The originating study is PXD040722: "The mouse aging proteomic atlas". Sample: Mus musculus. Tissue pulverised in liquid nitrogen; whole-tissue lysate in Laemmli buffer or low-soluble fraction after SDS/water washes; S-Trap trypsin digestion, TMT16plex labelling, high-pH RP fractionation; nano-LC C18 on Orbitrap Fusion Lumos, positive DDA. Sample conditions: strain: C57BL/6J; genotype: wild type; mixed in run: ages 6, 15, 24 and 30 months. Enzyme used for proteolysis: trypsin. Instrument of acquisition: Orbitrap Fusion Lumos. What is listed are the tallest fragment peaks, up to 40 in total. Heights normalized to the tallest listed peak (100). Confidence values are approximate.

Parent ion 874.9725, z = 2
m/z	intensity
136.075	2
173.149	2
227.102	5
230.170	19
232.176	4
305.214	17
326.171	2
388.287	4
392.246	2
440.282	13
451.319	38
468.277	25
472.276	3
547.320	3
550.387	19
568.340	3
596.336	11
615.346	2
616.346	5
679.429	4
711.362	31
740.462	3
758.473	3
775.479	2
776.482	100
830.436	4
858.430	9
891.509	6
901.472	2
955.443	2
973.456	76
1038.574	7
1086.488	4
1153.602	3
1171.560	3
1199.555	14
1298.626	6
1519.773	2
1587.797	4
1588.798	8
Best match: [+304.2071]-YQDFDPEVK[+304.2071] (0.99)
Calculated monoisotopic mass: 1747.9278 Da; Explained intensity: 85%; Bonds covered: 8 of 8; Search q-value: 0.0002; Protein: Prothrombin (F2, P19221); Protein positions: 250-258
Marked peaks: 136.075 is Y immonium; 227.102 is internal-PE; 305.214 is intact tag; 326.171 is internal-PEV; 440.282 is a1; 451.319 is y1; 468.277 is b1; 550.387 is y2; 568.340 is a2; 596.336 is b2; 679.429 is y3; 711.362 is b3; 758.473 is y4-H2O; 776.482 is y4; 830.436 is a4; 858.430 is b4; 891.509 is y5; 955.443 is b5-H2O; 973.456 is b5; 1038.574 is y6; 1153.602 is y7; 1171.560 is a7; 1199.555 is b7; 1298.626 is b8